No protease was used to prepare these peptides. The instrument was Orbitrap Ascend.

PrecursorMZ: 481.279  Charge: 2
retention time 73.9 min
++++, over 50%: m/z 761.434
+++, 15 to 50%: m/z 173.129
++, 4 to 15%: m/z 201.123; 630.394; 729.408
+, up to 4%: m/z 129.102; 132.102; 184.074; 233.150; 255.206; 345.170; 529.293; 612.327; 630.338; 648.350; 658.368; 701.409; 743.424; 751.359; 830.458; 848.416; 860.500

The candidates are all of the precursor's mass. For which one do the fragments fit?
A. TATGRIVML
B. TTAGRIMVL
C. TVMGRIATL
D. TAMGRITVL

TVMGRIATL, labeled C. The b and y ions that match come to 3 for A, 3 for B, 9 for C and 4 for D.

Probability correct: 0.99
Labelled peaks:
mz,ion
132.102,y1
173.129,a2
201.123,b2
233.150,y2
345.170,int(MGR)
630.394,y6
658.368,b6
701.409,a7
729.408,b7
743.424,y7-H2O
761.434,y7
830.458,b8
860.500,y8